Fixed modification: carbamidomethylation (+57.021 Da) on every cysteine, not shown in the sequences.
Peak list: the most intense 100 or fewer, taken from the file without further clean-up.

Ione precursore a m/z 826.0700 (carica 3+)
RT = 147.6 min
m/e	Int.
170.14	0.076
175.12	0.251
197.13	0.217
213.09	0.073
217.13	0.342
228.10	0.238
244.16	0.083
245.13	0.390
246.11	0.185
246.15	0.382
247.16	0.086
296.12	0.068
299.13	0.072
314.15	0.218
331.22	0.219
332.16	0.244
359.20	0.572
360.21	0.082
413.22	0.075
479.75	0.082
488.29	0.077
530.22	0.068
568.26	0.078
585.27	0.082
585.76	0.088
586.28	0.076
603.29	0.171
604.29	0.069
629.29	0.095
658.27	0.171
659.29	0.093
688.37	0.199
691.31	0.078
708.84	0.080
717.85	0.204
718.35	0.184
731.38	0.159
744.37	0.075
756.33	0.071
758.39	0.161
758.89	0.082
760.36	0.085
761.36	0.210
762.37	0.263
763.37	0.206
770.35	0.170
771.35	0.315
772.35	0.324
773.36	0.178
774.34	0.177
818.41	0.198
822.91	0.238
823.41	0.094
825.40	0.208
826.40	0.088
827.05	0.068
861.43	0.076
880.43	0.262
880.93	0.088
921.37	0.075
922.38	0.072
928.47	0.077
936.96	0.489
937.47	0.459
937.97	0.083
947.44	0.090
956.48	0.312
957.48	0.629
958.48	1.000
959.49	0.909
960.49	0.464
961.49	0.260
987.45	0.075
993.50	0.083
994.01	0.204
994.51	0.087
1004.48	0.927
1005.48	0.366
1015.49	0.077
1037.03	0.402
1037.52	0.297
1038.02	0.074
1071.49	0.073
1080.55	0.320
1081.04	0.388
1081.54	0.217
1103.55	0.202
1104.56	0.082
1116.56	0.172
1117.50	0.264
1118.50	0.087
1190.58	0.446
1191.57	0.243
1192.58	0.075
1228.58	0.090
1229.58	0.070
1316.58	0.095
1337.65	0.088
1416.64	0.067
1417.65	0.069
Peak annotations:
* 175.12 = y1
* 228.10 = b3-H2O
* 246.11 = b3
* 299.13 = b4-H2O
* 331.22 = y2
* 688.37 = y5
* 758.39 = y14^2+
* 758.89 = y14^2+ isotope
* 822.91 = y15^2+
* 823.41 = y15^2+ isotope
* 880.43 = y16^2+
* 880.93 = y16^2+ isotope
* 928.47 = y17-NH3^2+
* 936.96 = y17^2+
* 937.47 = y17^2+ isotope
* 937.97 = y17^2+ 2nd isotope
* 993.50 = y18^2+
* 1037.03 = y19^2+
* 1037.52 = y19^2+ isotope
* 1038.02 = y19^2+ 2nd isotope
* 1080.55 = y20^2+
* 1081.04 = y20^2+ isotope
* 1081.54 = y20^2+ 2nd isotope
Match: SGTASSIIDEGLGEVGTVN[+0.9840]EIDRR - probable, 90%
Modifications: deamidation on N19
Intensity explained: 25%
Bond coverage: 11 of 23
From protein: Versican core protein (VCAN, P13611)
Residues: 2034-2057
Residues the ladder does not order: S1-T3, G11-N19, E20-D22

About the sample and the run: Source organism: Homo sapiens. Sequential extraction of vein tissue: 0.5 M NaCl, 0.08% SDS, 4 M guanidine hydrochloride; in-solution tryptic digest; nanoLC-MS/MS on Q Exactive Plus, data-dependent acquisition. Recorded for this sample: material: saphenous vein tissue; clinical group: varicose vein; extract: 4 M guanidine hydrochloride extract. Which fragmentation method? HCD.